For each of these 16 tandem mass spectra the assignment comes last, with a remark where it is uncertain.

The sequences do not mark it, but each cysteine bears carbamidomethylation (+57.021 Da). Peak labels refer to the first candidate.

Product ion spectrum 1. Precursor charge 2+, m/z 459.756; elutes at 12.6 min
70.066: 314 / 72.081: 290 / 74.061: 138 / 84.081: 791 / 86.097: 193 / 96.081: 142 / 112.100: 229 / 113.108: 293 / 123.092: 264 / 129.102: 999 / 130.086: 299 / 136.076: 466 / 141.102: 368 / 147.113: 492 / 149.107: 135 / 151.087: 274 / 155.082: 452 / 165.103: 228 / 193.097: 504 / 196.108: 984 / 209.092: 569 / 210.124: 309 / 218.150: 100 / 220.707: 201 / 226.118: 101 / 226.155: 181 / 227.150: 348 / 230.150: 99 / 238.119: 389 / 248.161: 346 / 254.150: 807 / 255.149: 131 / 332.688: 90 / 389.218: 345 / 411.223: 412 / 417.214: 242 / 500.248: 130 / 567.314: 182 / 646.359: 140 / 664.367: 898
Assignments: no ion series assigned
Ranked matches: no confident match
Precursor neutral mass: 917.497 Da

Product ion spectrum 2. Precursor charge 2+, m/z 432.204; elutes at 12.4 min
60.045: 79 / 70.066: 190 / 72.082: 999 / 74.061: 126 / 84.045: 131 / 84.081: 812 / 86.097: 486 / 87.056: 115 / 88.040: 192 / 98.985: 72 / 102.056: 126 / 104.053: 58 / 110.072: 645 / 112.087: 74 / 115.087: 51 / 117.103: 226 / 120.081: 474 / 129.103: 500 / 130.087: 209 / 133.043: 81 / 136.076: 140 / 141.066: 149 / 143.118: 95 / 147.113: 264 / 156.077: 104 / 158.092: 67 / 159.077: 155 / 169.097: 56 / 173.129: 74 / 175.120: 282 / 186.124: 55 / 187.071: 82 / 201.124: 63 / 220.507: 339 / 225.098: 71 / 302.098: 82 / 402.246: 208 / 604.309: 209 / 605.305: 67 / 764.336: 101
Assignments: 175.120 [y1]; 402.246 [y3]; 604.309 [y5]; 764.336 [y6]; 158.092 [y1-NH3]; 60.045 [imm(S)]; 72.082 [imm(V)]; 86.097 [imm(L/I)]; 87.056 [imm(N)]; 88.040 [imm(D)]; 112.087 [imm(R-NH3)]; 133.043 [imm(C(cam))]
Ranked matches:
  VCSDLNR (likely)
Precursor neutral mass: 862.393 Da

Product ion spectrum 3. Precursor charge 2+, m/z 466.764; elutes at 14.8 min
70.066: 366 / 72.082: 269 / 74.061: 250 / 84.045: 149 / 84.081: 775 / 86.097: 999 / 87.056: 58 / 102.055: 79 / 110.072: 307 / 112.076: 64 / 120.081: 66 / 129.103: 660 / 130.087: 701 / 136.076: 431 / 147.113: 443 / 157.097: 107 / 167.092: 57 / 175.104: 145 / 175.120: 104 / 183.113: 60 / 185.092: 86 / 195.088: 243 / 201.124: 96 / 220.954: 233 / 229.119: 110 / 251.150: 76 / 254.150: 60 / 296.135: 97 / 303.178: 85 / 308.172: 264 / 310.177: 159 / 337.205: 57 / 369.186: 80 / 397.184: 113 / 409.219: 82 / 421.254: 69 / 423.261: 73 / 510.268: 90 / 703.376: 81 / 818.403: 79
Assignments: 147.113 [y1]; 310.177 [y2]; 423.261 [y3]; 510.268 [b4]; 129.103 [y1-H2O]; 130.087 [y1-NH3]; 183.113 [b2-NH3]; 303.178 [b5-H2O²⁺]; 84.081 [imm(K-NH3)]; 86.097 [imm(L/I)]; 120.081 [imm(F)]; 136.076 [imm(Y)]
Ranked matches:
  KAYFIYK (toss-up)
Precursor neutral mass: 931.513 Da

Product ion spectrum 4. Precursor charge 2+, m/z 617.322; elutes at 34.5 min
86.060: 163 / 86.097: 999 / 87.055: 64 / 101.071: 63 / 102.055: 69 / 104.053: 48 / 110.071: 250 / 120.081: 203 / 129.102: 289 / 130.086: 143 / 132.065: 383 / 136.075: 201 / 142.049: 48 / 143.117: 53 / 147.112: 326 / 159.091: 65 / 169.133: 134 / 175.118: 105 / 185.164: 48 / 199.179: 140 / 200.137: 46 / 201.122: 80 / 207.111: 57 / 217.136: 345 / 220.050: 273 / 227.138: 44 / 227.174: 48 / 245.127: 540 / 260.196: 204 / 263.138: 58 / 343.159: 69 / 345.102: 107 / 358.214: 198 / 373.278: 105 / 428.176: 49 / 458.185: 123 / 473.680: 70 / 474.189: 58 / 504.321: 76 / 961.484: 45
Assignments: no ion series assigned
Ranked matches: no peptide assigned
Precursor neutral mass: 1232.629 Da

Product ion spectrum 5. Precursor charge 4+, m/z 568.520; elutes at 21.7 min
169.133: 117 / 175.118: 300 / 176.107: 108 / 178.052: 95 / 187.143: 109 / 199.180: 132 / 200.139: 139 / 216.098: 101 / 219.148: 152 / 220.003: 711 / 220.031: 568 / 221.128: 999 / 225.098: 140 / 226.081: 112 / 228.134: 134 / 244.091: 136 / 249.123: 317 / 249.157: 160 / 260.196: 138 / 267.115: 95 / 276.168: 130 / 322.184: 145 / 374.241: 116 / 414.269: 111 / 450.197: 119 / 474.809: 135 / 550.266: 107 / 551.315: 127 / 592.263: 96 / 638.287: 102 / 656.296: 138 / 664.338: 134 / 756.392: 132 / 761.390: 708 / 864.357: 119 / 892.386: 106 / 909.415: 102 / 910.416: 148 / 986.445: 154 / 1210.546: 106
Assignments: 260.196 [y2]; 374.241 [y3]; 756.392 [y7]; 986.445 [y9]; 1210.546 [y11]; 656.296 [y12²⁺]; 249.123 [b2]; 221.128 [a2]
Ranked matches:
  TFLQNENITSHDDGTSHNLK (very likely)
Mods: none
Monoisotopic mass: 2270.0564 Da
Explained intensity: 27%
Precursor neutral mass: 2270.051 Da

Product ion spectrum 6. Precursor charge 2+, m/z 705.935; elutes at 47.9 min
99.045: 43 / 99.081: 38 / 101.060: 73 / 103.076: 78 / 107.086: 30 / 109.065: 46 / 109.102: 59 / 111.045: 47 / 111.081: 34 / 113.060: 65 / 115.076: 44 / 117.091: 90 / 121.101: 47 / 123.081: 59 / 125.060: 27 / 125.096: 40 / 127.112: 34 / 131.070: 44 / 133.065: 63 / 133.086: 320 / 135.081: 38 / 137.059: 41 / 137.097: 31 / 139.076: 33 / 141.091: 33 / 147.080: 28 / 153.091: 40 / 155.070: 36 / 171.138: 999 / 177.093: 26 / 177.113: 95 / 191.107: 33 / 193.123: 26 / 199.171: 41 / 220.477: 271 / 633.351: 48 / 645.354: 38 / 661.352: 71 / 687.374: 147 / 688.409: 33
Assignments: no ion series assigned
Ranked matches: unknown
Precursor neutral mass: 1409.855 Da

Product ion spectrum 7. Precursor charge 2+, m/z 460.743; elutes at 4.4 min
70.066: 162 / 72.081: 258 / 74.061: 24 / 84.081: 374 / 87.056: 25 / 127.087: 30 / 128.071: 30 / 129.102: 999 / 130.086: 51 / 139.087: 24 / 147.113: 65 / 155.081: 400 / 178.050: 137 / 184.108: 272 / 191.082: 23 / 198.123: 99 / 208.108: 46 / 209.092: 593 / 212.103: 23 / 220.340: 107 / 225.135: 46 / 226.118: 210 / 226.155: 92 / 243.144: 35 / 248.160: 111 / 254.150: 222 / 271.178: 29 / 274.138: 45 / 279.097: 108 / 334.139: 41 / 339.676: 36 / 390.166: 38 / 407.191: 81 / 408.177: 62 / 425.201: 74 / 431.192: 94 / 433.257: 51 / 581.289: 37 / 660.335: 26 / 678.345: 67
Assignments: 147.113 [y1]; 678.345 [y6]; 339.676 [y6²⁺]; 243.144 [b2]; 660.335 [b6]; 129.102 [y1-H2O]; 130.086 [y1-NH3]; 225.135 [b2-H2O]; 226.118 [b2-NH3]; 84.081 [imm(K-NH3)]; 87.056 [imm(N)]
Ranked matches:
  KNDSSKNK (long shot)
Precursor neutral mass: 919.471 Da

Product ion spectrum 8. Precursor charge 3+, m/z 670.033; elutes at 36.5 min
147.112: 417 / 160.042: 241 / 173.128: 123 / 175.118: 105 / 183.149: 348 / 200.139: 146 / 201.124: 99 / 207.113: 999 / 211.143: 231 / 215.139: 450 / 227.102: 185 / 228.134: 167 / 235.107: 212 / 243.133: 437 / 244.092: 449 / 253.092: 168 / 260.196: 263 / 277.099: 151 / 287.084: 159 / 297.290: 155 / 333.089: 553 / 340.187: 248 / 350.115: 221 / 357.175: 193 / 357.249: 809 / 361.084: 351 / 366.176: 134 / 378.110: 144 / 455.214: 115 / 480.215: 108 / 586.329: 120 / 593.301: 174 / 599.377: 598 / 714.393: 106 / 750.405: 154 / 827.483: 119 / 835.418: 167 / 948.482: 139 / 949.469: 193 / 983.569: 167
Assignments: 147.112 [y1]; 260.196 [y2]; 357.249 [y3]; 235.107 [b2]; 207.113 [a2]; 357.175 [internal DQI]; 366.176 [internal IHD]
Ranked matches:
  AYDQIIHDLNLQNIPLK (toss-up)
Precursor neutral mass: 2007.077 Da

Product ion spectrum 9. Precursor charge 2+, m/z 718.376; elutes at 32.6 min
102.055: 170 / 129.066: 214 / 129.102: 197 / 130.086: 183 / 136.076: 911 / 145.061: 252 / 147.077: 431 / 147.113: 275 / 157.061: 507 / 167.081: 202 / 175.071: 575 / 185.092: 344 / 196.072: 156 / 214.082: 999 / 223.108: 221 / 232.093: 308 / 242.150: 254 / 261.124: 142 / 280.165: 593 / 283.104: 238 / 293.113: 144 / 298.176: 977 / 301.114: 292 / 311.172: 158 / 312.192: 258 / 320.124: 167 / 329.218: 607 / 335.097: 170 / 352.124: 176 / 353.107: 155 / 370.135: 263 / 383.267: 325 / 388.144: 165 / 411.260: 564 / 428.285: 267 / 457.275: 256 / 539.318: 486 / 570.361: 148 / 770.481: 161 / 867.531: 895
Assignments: no ion series assigned
Ranked matches: unassigned
Precursor neutral mass: 1434.737 Da

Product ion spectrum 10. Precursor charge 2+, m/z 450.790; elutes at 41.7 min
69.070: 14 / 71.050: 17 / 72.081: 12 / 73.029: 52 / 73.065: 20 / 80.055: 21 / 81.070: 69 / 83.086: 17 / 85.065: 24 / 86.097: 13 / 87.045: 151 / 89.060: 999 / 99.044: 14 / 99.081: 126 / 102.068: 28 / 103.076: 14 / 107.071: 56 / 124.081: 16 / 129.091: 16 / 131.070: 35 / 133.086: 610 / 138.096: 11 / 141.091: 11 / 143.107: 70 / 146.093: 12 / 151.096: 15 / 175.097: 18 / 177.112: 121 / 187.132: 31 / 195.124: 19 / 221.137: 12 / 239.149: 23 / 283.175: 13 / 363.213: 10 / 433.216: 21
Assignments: no ion series assigned
Ranked matches: unassigned
Precursor neutral mass: 899.565 Da

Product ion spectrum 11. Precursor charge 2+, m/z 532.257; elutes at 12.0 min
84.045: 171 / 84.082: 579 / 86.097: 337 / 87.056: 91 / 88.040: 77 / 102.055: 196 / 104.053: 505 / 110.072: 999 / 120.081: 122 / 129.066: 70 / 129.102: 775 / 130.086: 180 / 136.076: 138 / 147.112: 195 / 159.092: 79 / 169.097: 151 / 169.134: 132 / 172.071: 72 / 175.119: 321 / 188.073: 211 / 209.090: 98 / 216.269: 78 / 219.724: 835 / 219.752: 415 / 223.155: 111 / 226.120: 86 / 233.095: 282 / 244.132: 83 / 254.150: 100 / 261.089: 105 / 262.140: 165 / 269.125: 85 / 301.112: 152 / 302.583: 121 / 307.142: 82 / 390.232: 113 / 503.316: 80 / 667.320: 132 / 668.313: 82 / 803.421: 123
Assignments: 147.112 [y1]; 262.140 [y2]; 390.232 [y3]; 503.316 [y4]; 803.421 [y7]; 261.089 [b2]; 129.102 [y1-H2O]; 130.086 [y1-NH3]; 233.095 [a2]; 301.112 [internal EGN]; 84.045 [imm(E-H2O)]; 84.082 [imm(K-NH3)]; 86.097 [imm(L/I)]; 87.056 [imm(N)]; 88.040 [imm(D)]; 102.055 [imm(E)]; 104.053 [imm(M)]
Ranked matches:
  MEGNELKDK (very likely)
Mods: none
Monoisotopic mass: 1062.5016 Da
Explained intensity: 47%
Precursor neutral mass: 1062.499 Da

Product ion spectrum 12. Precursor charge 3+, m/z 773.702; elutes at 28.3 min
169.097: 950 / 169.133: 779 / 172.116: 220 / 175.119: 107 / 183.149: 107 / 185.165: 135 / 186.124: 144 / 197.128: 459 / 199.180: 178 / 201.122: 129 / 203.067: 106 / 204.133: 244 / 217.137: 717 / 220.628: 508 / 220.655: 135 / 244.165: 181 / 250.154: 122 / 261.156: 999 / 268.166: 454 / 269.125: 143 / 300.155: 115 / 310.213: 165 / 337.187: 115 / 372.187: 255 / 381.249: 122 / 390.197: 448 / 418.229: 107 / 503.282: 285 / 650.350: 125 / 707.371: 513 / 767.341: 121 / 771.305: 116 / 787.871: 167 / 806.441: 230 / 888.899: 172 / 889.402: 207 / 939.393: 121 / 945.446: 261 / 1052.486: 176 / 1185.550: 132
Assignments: no ion series assigned
Ranked matches: not identified
Precursor neutral mass: 2318.084 Da

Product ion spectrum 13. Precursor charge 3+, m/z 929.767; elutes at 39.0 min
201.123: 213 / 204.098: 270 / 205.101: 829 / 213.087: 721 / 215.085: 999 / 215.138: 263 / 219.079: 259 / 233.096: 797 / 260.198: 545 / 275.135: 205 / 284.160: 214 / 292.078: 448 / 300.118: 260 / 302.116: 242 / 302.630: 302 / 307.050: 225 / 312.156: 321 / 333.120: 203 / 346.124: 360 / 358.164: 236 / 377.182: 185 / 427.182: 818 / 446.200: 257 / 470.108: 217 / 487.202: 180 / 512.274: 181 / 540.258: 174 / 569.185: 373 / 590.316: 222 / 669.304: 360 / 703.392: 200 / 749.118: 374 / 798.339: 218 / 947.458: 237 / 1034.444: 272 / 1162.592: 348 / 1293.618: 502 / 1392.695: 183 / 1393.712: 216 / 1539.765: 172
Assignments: 260.198 [y2]; 590.316 [y6]; 703.392 [y7]; 947.458 [y9]; 1162.592 [y11]; 1293.618 [y12]; 1392.695 [y13]; 1539.765 [y14]; 233.096 [b2]; 215.085 [b2-H2O]; 346.124 [b3-H2O]; 1034.444 [b18-NH3²⁺]; 205.101 [a2]; 201.123 [internal LS]; 213.087 [internal PD]; 219.079 [internal MS]; 300.118 [internal SPD]; 312.156 [internal PDV]; 427.182 [internal PDVD]; 487.202 [internal DLEE]; 669.304 [internal PDVDLE]
Ranked matches:
  MTMSPDVDLEEFVMSKDELSGADIK (very likely)
Mods: none
Monoisotopic mass: 2786.2700 Da
Explained intensity: 65%
Precursor neutral mass: 2786.279 Da

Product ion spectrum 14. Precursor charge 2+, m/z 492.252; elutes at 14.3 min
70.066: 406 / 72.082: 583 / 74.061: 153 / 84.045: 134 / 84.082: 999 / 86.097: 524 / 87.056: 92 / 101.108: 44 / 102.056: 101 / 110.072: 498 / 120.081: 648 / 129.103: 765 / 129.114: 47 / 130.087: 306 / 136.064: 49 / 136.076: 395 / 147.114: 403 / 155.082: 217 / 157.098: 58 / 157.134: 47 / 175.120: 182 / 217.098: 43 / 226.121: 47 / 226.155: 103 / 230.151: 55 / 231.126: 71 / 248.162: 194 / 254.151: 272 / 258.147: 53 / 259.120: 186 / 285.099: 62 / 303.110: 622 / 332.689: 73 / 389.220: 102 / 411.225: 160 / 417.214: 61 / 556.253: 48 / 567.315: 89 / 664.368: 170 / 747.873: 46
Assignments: no ion series assigned
Ranked matches: no confident match
Precursor neutral mass: 982.489 Da

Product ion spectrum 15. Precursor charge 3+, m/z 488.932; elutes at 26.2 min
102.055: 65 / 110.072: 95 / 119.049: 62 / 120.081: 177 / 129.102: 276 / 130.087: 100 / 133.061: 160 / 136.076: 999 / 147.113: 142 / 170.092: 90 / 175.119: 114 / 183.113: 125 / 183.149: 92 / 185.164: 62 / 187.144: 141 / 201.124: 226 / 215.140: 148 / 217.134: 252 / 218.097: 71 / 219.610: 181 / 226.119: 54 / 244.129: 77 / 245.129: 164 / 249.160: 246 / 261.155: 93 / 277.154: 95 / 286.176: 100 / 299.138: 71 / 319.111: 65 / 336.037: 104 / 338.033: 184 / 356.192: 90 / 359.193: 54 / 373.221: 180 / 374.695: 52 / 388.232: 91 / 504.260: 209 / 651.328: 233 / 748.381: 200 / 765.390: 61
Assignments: 147.113 [y1]; 261.155 [y2]; 765.390 [y6]; 277.154 [b2]; 129.102 [y1-H2O]; 130.087 [y1-NH3]; 244.129 [y2-NH3]; 651.328 [b11-NH3²⁺]; 249.160 [a2]; 120.081 [imm(F)]; 136.076 [imm(Y)]
Ranked matches:
  YLVNPLNDKFNK (likely)
Precursor neutral mass: 1463.774 Da

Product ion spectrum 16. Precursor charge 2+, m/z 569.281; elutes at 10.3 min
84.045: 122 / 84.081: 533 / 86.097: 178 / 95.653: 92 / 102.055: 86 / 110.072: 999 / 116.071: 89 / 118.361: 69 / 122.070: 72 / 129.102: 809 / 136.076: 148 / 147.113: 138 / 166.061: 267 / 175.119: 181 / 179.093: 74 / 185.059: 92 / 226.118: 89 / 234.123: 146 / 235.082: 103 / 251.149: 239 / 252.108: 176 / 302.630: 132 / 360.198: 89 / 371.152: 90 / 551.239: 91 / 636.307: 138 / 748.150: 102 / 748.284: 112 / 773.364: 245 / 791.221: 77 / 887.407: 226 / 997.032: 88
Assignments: 175.119 [y1]; 360.198 [y3]; 636.307 [y5]; 773.364 [y6]; 887.407 [y7]; 251.149 [b2]; 84.045 [imm(E-H2O)]; 86.097 [imm(L/I)]; 102.055 [imm(E)]; 110.072 [imm(H)]
Ranked matches:
  IHNHFEGQR (very likely)
Mods: none
Monoisotopic mass: 1136.5475 Da
Explained intensity: 41%
Precursor neutral mass: 1136.547 Da

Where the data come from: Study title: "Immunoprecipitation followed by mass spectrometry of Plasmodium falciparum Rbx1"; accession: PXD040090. The sample originates from Plasmodium falciparum 3D7. Sample details: genotype: episomal PfRbx1-myc expression; treatment: Myc-Trap immunoprecipitation; extract: anti-Myc immunoprecipitate eluate. Digestion was done with trypsin. The measurements used Q Exactive HF as the mass spectrometer and HCD for fragmentation.